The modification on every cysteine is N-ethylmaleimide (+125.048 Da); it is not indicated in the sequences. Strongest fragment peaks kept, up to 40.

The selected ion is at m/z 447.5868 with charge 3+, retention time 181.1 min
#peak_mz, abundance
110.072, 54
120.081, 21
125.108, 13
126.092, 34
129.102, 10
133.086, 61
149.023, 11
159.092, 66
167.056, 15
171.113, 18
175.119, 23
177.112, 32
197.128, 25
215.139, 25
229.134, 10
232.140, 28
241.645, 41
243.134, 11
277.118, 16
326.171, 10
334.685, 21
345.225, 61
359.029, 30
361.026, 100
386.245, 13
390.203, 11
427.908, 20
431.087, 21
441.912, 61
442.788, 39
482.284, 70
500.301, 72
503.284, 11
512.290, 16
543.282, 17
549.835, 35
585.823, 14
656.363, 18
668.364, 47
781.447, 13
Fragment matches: 110.072 immonium H | 120.081 immonium F | 159.092 immonium W | 171.113 b1 | 175.119 y1 | 215.139 internal-EL-CO | 232.140 y2 | 241.645 y4^2 | 243.134 internal-EL | 277.118 internal-FE | 326.171 y5-NH3^2 | 334.685 y5^2 | 345.225 y3 | 390.203 internal-FEL | 441.912 prec-NH3^3 | 482.284 y4 | 503.284 y8-H2O^2 | 512.290 y8^2 | 543.282 b4-NH3 | 585.823 y9^2 | 656.363 b5-NH3 | 668.364 y5 | 781.447 y6
Sequences that fit: {"[Acetyl]-KFELLWHLGR": 0.90}
Calculated monoisotopic mass: 1339.7401 Da
Precursor mass error: -1.1 ppm
Explained intensity: 56%
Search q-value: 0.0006

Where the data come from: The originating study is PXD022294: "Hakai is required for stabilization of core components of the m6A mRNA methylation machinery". Organism(s): Drosophila melanogaster. Protease: trypsin. These are HCD spectra acquired on Q Exactive Plus.